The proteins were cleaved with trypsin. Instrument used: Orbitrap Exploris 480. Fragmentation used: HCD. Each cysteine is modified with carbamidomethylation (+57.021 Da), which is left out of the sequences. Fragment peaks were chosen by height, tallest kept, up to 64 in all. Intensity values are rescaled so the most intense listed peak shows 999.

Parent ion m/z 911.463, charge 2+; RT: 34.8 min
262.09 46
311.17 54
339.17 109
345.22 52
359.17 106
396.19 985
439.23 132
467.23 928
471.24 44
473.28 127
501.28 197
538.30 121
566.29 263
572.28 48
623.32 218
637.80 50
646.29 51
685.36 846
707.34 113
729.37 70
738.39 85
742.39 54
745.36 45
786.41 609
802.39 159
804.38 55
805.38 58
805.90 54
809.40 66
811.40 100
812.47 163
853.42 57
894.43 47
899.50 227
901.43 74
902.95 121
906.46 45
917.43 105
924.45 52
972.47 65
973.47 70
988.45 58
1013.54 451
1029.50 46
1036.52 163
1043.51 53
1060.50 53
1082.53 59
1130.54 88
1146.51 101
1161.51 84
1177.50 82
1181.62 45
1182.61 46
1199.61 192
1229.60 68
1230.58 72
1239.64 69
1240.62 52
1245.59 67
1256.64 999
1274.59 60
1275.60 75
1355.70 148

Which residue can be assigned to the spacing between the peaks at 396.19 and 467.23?
The distance between the peaks is 71.04, which fits the residue mass of alanine (A), 71.04.

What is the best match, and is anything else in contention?
[Gln->pyro-Glu]-QNLGAVGWNLTPDQVAR
Chance of being right: 99%

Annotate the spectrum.
311.17: a3, 339.17: b3, 345.22: y3, 396.19: b4, 439.23: a5, 467.23: b5, 471.24: internal-GWNL, 473.28: y4, 538.30: a6, 566.29: b6, 623.32: b7, 685.36: y6, 742.39: y14^2, 786.41: y7, 809.40: b8, 899.50: y8, 902.95: precursor-NH3^2, 1013.54: y9, 1036.52: b10, 1181.62: y10-H2O, 1182.61: y10-H2O isotope, 1199.61: y10, 1256.64: y11, 1355.70: y12